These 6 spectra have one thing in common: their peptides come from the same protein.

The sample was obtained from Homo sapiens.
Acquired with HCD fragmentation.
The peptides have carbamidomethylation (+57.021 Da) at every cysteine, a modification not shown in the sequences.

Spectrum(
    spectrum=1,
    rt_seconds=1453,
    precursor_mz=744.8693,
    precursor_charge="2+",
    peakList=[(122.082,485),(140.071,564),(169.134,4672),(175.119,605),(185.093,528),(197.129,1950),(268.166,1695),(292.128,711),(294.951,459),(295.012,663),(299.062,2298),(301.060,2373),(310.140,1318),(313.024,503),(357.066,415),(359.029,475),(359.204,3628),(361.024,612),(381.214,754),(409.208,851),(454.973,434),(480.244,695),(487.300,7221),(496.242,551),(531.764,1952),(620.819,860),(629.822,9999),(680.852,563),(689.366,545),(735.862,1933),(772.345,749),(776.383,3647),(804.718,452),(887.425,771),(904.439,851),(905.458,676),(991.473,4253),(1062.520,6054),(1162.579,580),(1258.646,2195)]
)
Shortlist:
* ETPVASQSSDKPSR (99%)
Fragment matches: 175.12 y1 +R; 359.20 y3 +PS; 487.30 y4 +K; 689.37 y6 +SD; 776.38 y7 +S; 904.44 y8 +Q; 991.47 y9 +S; 496.24 y9²⁺; 1062.52 y10 +A; 531.76 y10²⁺; 1258.65 y12 +PV; 629.82 y12²⁺; 887.43 b9; 620.82 y12-H2O²⁺; 310.14 b3-H2O; 409.21 b4-H2O; 480.24 b5-H2O; 735.86 precursor-H2O²⁺; 169.13 PV-CO internal; 185.09 PS internal; 197.13 PV internal; 268.17 PVA internal

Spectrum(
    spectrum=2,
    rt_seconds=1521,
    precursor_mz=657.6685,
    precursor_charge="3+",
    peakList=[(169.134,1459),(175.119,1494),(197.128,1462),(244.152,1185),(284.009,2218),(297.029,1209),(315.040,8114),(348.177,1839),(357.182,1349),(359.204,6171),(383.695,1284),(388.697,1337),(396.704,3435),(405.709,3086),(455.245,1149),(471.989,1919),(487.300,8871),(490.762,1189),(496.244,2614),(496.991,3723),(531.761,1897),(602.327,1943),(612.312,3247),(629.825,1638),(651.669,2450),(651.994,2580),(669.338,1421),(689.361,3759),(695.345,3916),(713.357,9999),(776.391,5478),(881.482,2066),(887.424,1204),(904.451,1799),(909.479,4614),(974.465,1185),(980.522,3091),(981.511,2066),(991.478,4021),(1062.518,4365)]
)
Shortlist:
* RQPTETPVASQSSDKPSR (99%)
Fragment matches: 175.12 y1 +R; 359.20 y3 +PS; 487.30 y4 +K; 244.15 y4²⁺; 602.33 y5 +D; 689.36 y6 +S; 776.39 y7 +S; 388.70 y7²⁺; 904.45 y8 +Q; 991.48 y9 +S; 496.24 y9²⁺; 1062.52 y10 +A; 531.76 y10²⁺; 629.83 y12²⁺ +PV; 612.31 b5; 713.36 b6 +T; 357.18 b6²⁺; 405.71 b7²⁺ +P; 909.48 b8 +V; 455.25 b8²⁺; 980.52 b9 +A; 490.76 b9²⁺; 887.42 y8-NH3; 974.47 y9-NH3; 695.35 b6-H2O; 348.18 b6-H2O²⁺; 396.70 b7-H2O²⁺; 881.48 a8; 651.67 precursor-H2O³⁺; 651.99 precursor-NH3³⁺; 169.13 PV-CO internal; 197.13 PV internal

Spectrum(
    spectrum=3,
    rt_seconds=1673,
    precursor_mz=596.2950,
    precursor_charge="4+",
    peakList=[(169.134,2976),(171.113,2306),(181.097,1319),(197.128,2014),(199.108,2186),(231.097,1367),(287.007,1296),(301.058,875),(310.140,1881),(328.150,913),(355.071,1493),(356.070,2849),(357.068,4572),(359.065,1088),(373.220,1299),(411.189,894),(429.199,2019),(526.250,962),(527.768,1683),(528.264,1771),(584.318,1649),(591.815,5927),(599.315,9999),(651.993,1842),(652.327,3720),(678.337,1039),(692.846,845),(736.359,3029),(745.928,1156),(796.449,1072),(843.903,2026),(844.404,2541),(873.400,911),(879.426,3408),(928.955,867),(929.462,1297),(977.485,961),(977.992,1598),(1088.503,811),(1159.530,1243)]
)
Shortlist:
* PTETPVASQSSDKPSRDPETPR (99%)
Fragment matches: 373.22 y3 +TPR; 599.32 y5 +PE; 527.77 y9²⁺; 591.82 y10²⁺ +K; 692.85 y12²⁺ +SD; 736.36 y13²⁺ +S; 843.90 y15²⁺ +SQ; 879.43 y16²⁺ +A; 928.96 y17²⁺ +V; 977.49 y18²⁺ +P; 651.99 y18³⁺; 199.11 b2 +PT; 328.15 b3 +E; 429.20 b4 +T; 526.25 b5 +P; 181.10 b2-H2O; 310.14 b3-H2O; 411.19 b4-H2O; 171.11 a2; 169.13 PV-CO internal; 197.13 PV internal; 231.10 TE internal; 652.33 y18³⁺ 13C; 844.40 y15²⁺ 13C; 929.46 y17²⁺ 13C; 977.99 y18²⁺ 13C

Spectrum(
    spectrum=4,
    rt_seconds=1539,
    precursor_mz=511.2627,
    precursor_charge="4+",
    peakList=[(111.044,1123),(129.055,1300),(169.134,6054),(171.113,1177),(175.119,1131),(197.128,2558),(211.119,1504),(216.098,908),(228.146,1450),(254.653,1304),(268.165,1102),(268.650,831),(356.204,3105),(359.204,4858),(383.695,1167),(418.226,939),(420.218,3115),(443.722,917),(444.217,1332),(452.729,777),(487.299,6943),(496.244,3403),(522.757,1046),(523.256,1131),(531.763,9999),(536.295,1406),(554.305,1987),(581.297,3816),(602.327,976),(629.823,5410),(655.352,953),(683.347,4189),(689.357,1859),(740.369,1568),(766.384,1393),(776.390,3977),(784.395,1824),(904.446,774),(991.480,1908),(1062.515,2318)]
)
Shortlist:
* ARQPTETPVASQSSDKPSR (99%)
Fragment matches: 175.12 y1 +R; 359.20 y3 +PS; 487.30 y4 +K; 602.33 y5 +D; 689.36 y6 +S; 776.39 y7 +S; 904.45 y8 +Q; 452.73 y8²⁺; 991.48 y9 +S; 496.24 y9²⁺; 1062.52 y10 +A; 531.76 y10²⁺; 581.30 y11²⁺ +V; 629.82 y12²⁺ +P; 420.22 y12³⁺; 228.15 b2 +AR; 356.20 b3 +Q; 554.31 b5 +PT; 683.35 b6 +E; 784.40 b7 +T; 443.72 y8-H2O²⁺; 444.22 y8-NH3²⁺; 522.76 y10-H2O²⁺; 211.12 b2-NH3; 536.30 b5-H2O; 268.65 b5-H2O²⁺; 766.38 b7-H2O; 383.70 b7-H2O²⁺; 655.35 a6; 169.13 PV-CO internal; 171.11 VA internal; 197.13 PV internal; 216.10 SQ internal; 268.17 PVA internal; 523.26 y10-H2O²⁺ 13C

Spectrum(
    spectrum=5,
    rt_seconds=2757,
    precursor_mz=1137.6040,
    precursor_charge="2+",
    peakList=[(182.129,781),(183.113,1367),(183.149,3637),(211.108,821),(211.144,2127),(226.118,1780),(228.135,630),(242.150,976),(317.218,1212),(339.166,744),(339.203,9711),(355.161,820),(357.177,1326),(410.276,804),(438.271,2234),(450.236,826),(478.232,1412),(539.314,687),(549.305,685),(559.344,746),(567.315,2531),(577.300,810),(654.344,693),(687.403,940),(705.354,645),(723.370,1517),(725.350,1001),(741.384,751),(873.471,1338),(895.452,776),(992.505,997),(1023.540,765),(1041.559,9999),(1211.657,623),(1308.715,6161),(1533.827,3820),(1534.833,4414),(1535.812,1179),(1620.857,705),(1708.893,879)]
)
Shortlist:
* PIQVESSPQPGLPAGEQLEGLK (99%)
Fragment matches: 317.22 y3 +GLK; 559.34 y5 +LE; 687.40 y6 +Q; 873.47 y8 +GE; 1041.56 y10 +PA; 1211.66 y12 +GL; 1308.72 y13 +P; 1533.83 y15 +PQ; 1620.86 y16 +S; 211.14 b2 +PI; 339.20 b3 +Q; 438.27 b4 +V; 567.32 b5 +E; 654.34 b6 +S; 741.38 b7 +S; 1023.54 y10-H2O; 549.31 b5-H2O; 723.37 b7-H2O; 183.15 a2; 410.28 a4; 539.31 a5; 226.12 PQ internal; 228.14 QV internal; 242.15 IQ internal; 339.17 QVE-H2O internal; 355.16 PAGE internal; 357.18 QVE internal; 1534.83 y15 13C

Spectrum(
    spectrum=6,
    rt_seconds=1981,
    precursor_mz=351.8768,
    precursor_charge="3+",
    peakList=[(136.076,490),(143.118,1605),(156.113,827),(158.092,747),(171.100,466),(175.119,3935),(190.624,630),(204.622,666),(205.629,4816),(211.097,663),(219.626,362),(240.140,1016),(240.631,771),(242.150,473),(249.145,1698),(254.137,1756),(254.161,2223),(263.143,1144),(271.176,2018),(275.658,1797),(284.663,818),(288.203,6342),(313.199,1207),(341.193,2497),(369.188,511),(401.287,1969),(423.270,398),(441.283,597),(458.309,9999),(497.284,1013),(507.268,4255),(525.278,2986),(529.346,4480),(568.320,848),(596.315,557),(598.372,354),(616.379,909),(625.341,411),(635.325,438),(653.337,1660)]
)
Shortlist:
* PRSPSAGILR (99%)
Fragment matches: 175.12 y1 +R; 288.20 y2 +L; 401.29 y3 +I; 458.31 y4 +G; 529.35 y5 +A; 616.38 y6 +S; 254.16 b2 +PR; 341.19 b3 +S; 171.10 b3²⁺; 219.63 b4²⁺ +P; 525.28 b5 +S; 263.14 b5²⁺; 596.32 b6 +A; 653.34 b7 +G; 158.09 y1-NH3; 271.18 y2-NH3; 441.28 y4-NH3; 598.37 y6-H2O; 507.27 b5-H2O; 254.14 b5-H2O²⁺; 635.33 b7-H2O; 313.20 a3; 497.28 a5; 568.32 a6; 625.34 a7; 242.15 AGI internal

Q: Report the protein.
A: Cell division cycle-associated protein 3 (CDCA3, Q99618).

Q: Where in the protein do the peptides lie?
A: PRSPSAGILR (27-36), PIQVESSPQPGLPAGEQLEGLK (38-59), ARQPTETPVASQSSDKPSR (155-173), RQPTETPVASQSSDKPSR (156-173), PTETPVASQSSDKPSRDPETPR (158-179), ETPVASQSSDKPSR (160-173).

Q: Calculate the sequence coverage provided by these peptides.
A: Sequence coverage: 57/268 residues, 21%.